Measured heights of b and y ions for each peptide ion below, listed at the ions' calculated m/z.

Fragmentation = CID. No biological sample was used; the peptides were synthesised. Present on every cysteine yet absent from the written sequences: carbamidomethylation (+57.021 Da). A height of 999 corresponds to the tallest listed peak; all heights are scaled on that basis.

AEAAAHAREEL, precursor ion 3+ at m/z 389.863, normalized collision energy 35
132.102 1 y1
201.087 136 b2
261.145 1 y2
272.124 9 b3
276.132 5 b6^2+
309.166 1 y5^2+
311.651 12 b7^2+
343.161 2 b4
377.696 11 y6^2+
390.187 1 y3
413.214 19 y7^2+
414.198 2 b5
448.733 71 y8^2+
454.223 2 b9^2+
484.251 999 y9^2+
518.744 11 b10^2+
546.288 4 y4
548.773 169 y10^2+
617.325 10 y5
754.384 2 y6
778.395 1 b8
825.421 2 y7

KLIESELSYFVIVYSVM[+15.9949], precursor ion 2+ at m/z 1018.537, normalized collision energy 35
352.154 225 y3
355.270 50 b3
484.313 72 b4
515.217 508 y4
532.287 47 b9^2+
571.345 109 b5
614.285 451 y5
700.388 210 b6
711.898 340 b12^2+
727.370 365 y6
761.432 467 b13^2+
813.472 511 b7
826.438 466 y7
842.963 155 b14^2+
886.479 369 b15^2+
900.504 430 b8
973.506 940 y8
1063.567 577 b9
1136.570 146 y9
1210.635 485 b10
1223.602 151 y10
1309.704 655 b11
1336.686 100 y11
1422.788 809 b12
1465.728 23 y12
1521.856 999 b13
1552.760 58 y13
1681.803 25 y14
1684.920 452 b14
1771.952 111 b15
1794.887 116 y15
1871.020 25 b16

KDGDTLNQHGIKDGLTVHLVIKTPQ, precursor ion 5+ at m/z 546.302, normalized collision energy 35
237.140 13 y4^2+
244.129 340 y2
259.116 11 b5^2+
293.682 24 y5^2+
301.151 18 b3
312.527 5 y8^3+
315.658 20 b6^2+
337.161 6 b9^3+
343.216 78 y6^2+
345.177 140 y3
345.550 140 y9^3+
356.169 15 b10^3+
372.680 29 b7^2+
379.233 15 y10^3+
393.863 11 b11^3+
416.178 191 b4
435.934 19 y12^3+
436.562 35 b12^3+
436.709 35 b8^2+
468.287 232 y8^2+
473.272 225 y4
474.277 68 y13^3+
474.904 369 b13^3+
493.911 54 b14^3+
505.239 289 b9^2+
516.975 711 y14^3+
517.225 711 b5
533.749 66 b10^2+
554.670 59 y15^3+
565.288 64 b16^3+
568.345 496 y10^2+
586.356 999 y5
590.291 269 b11^2+
598.311 142 b17^3+
624.887 108 y11^2+
630.309 282 b6
643.997 46 b18^3+
653.398 399 y12^2+
654.339 278 b12^2+
685.424 661 y6
710.912 238 y13^2+
711.852 95 b13^2+
714.715 166 b20^3+
737.758 192 y20^3+
740.363 30 b14^2+
744.352 89 b7
752.410 104 b21^3+
771.441 129 y21^3+
774.959 84 y14^2+
796.905 24 b15^2+
798.508 176 y7
809.783 31 y22^3+
828.790 20 y23^3+
831.501 15 y15^2+
847.429 20 b16^2+
860.012 53 y16^2+
861.141 21 b24^3+
867.133 7 y24^3+
872.411 56 b8
896.963 157 b17^2+
928.541 48 y17^2+
935.567 25 y8
965.492 9 b18^2+
992.571 5 y18^2+
1009.470 8 b9
1022.035 3 b19^2+
1034.636 16 y9
1049.592 3 y19^2+
1066.491 4 b10
1071.569 5 b20^2+
1106.134 1 y20^2+
1135.683 3 y10
1156.658 1 y21^2+
1179.575 7 b11
1248.767 1 y11
1305.789 1 y12
1307.670 1 b12
1420.816 1 y13

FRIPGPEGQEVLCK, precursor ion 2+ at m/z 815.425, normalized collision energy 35
304.177 278 b2
307.143 400 y2
399.219 19 b7^2+
417.213 278 y7^2+
417.261 278 b3
420.228 309 y3
481.734 3 y8^2+
514.314 117 b4
519.296 231 y4
530.261 63 y9^2+
556.280 133 b10^2+
571.335 145 b5
605.814 358 b11^2+
607.298 134 y11^2+
648.339 140 y5
662.356 162 b12^2+
663.840 52 y12^2+
668.388 56 b6
741.890 49 y13^2+
742.372 350 b13^2+
776.397 57 y6
797.430 808 b7
833.419 304 y7
854.452 72 b8
962.461 18 y8
982.510 190 b9
1059.514 112 y9
1111.553 587 b10
1116.535 87 y10
1210.621 727 b11
1213.588 695 y11
1323.706 999 b12
1326.672 152 y12
1482.773 31 y13
1483.736 169 b13

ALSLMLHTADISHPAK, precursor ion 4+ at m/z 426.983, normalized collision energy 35
147.113 24 y1
151.425 1 y4^3+
158.105 100 y3^2+
180.436 3 y5^3+
185.128 999 b2
218.131 4 y6^3+
218.150 4 y2
226.634 15 y4^2+
256.473 5 y7^3+
270.150 11 y5^2+
272.160 79 b3
280.152 13 y8^3+
315.203 92 y3
326.692 261 y6^2+
359.521 74 y10^3+
384.206 123 y7^2+
385.245 46 b4
397.216 298 y11^3+
419.725 52 y8^2+
434.241 15 b8^2+
440.896 536 y12^3+
452.262 102 y4
464.243 9 b13^3+
470.248 149 y9^2+
496.594 74 b14^3+
516.285 35 b5
520.273 38 b15^3+
527.273 65 b10^2+
539.294 493 y5
545.296 310 y15^3+
583.816 30 b11^2+
595.320 157 y11^2+
627.332 11 b12^2+
629.369 5 b6
652.378 31 y6
660.840 716 y12^2+
695.861 6 b13^2+
717.382 74 y13^2+
744.387 6 b14^2+
766.428 65 b7
767.405 57 y7
838.442 5 y8
938.513 2 b9
939.489 5 y9

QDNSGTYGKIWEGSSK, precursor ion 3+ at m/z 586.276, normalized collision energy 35
234.145 46 y2
244.093 50 b2
254.124 9 y5^2+
321.177 14 y3
347.164 116 y6^2+
358.136 32 b3
378.198 310 y4
403.706 203 y7^2+
445.168 13 b4
467.753 173 y8^2+
476.212 20 b9^2+
496.264 327 y9^2+
502.189 14 b5
507.241 315 y5
577.796 344 y10^2+
603.237 26 b6
625.794 14 b11^2+
628.320 329 y11^2+
656.830 999 y12^2+
690.315 51 b12^2+
693.320 617 y6
700.346 514 y13^2+
757.368 614 y14^2+
762.342 37 b14^2+
766.300 11 b7
805.858 137 b15^2+
806.404 400 y7
814.881 248 y15^2+
934.499 154 y8
951.417 15 b9
991.521 19 y9
1154.584 3 y10
1255.632 3 y11

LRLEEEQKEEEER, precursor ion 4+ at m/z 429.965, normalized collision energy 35
135.600 9 b2^2+
152.584 9 y2^2+
175.119 130 y1
192.142 21 b3^2+
217.106 16 y3^2+
256.663 382 b4^2+
270.192 375 b2
281.627 13 y4^2+
304.162 309 y2
316.486 75 y7^3+
321.184 546 b5^2+
342.857 24 b8^3+
346.148 17 y5^2+
359.500 114 y8^3+
383.277 164 b3
385.706 462 b6^2+
385.872 462 b9^3+
402.514 132 y9^3+
410.196 382 y6^2+
433.204 42 y3
445.528 15 y10^3+
449.735 60 b7^2+
471.900 90 b11^3+
474.225 688 y7^2+
483.223 218 y11^3+
512.319 515 b4
513.783 189 b8^2+
535.257 244 y12^3+
538.746 999 y8^2+
562.247 76 y4
578.304 127 b9^2+
603.268 663 y9^2+
641.362 242 b5
642.825 179 b10^2+
667.789 21 y10^2+
691.289 31 y5
707.346 16 b11^2+
724.331 7 y11^2+
770.404 34 b6
802.382 1 y12^2+
819.384 3 y6
898.463 9 b7
947.443 1 y7
1026.558 2 b8

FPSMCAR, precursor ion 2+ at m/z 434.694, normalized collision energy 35
175.119 26 y1
245.128 219 b2
246.156 31 y2
269.117 5 y4^2+
312.633 86 y5^2+
332.160 27 b3
361.160 999 y6^2+
406.187 142 y3
463.201 10 b4
537.227 74 y4
623.232 9 b5
624.259 566 y5
694.269 25 b6
721.312 139 y6

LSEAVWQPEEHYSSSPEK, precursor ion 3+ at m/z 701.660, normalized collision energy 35
201.123 9 b2
274.140 3 y5^2+
276.155 4 y2
330.166 13 b3
373.208 21 y3
399.187 5 y7^2+
401.203 47 b4
460.240 13 y4
500.271 95 b5
532.238 10 y9^2+
547.272 9 y5
634.304 17 y6
645.286 250 y11^2+
653.807 8 b11^2+
686.351 55 b6
709.315 23 y12^2+
735.338 3 b12^2+
778.854 7 b13^2+
797.368 46 y7
802.355 999 y13^2+
814.409 54 b7
822.370 13 b14^2+
851.889 351 y14^2+
887.408 234 y15^2+
914.413 7 b16^2+
934.427 16 y8
951.929 253 y16^2+
978.934 5 b17^2+
995.445 117 y17^2+
1040.505 3 b9
1063.469 6 y9
1169.547 3 b10
1192.512 6 y10
1289.564 50 y11
1417.623 2 y12

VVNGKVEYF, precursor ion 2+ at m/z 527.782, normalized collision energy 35
166.086 108 y1
199.144 233 b2
299.190 4 b6^2+
313.187 64 b3
329.150 179 y2
343.181 1 y5^2+
370.208 7 b4
371.692 7 y6^2+
428.714 65 y7^2+
445.243 142 b8^2+
458.192 20 y3
478.248 51 y8^2+
498.303 32 b5
557.261 17 y4
597.372 40 b6
685.356 20 y5
726.414 215 b7
742.377 130 y6
856.420 999 y7
889.478 338 b8
955.488 24 y8

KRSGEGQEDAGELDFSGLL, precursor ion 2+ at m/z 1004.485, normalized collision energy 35
285.203 4 b2
302.207 6 y3
372.235 9 b3
389.239 15 y4
429.257 7 b4
494.228 4 b9^2+
529.747 6 b10^2+
536.308 52 y5
558.257 62 b11^2+
558.299 62 b5
615.321 37 b6
622.779 20 b12^2+
651.335 12 y6
679.321 34 b13^2+
736.834 132 b14^2+
743.379 63 b7
764.419 38 y7
810.368 159 b15^2+
853.884 202 b16^2+
872.422 151 b8
882.395 212 b17^2+
893.461 7 y8
938.937 999 b18^2+
940.437 128 y18^2+
950.483 31 y9
987.449 480 b9
1021.520 67 y10
1058.486 115 b10
1115.508 52 b11
1136.547 14 y11
1244.550 168 b12
1265.590 6 y12
1357.634 152 b13
1393.648 8 y13
1450.670 37 y14
1472.661 319 b14
1579.712 3 y15
1619.730 18 b15
1636.734 2 y16
1706.762 6 b16
1723.766 16 y17
1763.783 2 b17
1879.867 4 y18

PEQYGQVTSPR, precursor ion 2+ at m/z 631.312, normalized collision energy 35
227.103 249 b2
272.172 229 y2
355.161 529 b3
359.204 542 y3
454.235 9 y8^2+
460.251 685 y4
518.225 378 b4
518.265 378 y9^2+
559.320 453 y5
575.246 55 b5
582.786 47 y10^2+
687.378 218 y6
703.305 166 b6
744.400 999 y7
802.373 280 b7
903.421 266 b8
907.463 948 y8
990.453 112 b9
1035.522 819 y9
1087.505 11 b10
1164.564 95 y10

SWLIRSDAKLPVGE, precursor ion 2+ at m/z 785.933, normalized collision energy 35
274.119 90 b2
304.150 44 y3
357.213 35 y7^2+
387.203 77 b3
401.203 566 y4
458.243 33 y9^2+
465.246 35 b8^2+
500.287 49 b4
514.287 272 y5
529.293 63 b9^2+
536.293 42 y10^2+
585.835 131 b10^2+
634.362 176 b11^2+
642.382 140 y6
649.377 120 y12^2+
656.388 361 b5
683.896 279 b12^2+
713.419 353 y7
742.417 350 y13^2+
743.420 240 b6
828.446 67 y8
858.447 454 b7
915.478 72 y9
929.484 161 b8
1057.579 419 b9
1071.579 69 y10
1170.663 999 b10
1184.663 37 y11
1267.716 17 b11
1297.747 36 y12
1366.784 7 b12
1423.806 27 b13
1483.827 5 y13

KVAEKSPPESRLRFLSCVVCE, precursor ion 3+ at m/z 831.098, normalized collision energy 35
299.208 10 b3
308.091 51 y2
322.192 5 b6^2+
407.159 21 y3
419.245 4 b8^2+
428.250 36 b4
506.228 6 y4
527.282 12 b10^2+
556.345 73 b5
585.276 24 y9^2+
605.333 12 b11^2+
643.377 27 b6
666.259 12 y5
719.868 23 y11^2+
739.926 70 b13^2+
740.430 14 b7
753.291 45 y6
763.384 296 y12^2+
813.460 87 b14^2+
866.375 15 y7
870.002 20 b15^2+
876.432 44 y14^2+
913.518 15 b16^2+
924.958 496 y15^2+
966.525 147 b9
968.474 820 y16^2+
993.533 9 b17^2+
1013.443 72 y8
1032.522 489 y17^2+
1043.067 153 b18^2+
1053.557 3 b10
1092.602 440 b19^2+
1097.043 197 y18^2+
1132.562 999 y19^2+
1169.544 7 y9
1172.617 25 b20^2+
1182.096 344 y20^2+
1209.659 1 b11
1282.628 12 y10
1322.743 1 b12
1478.844 2 b13
1525.761 9 y12
1848.910 1 y15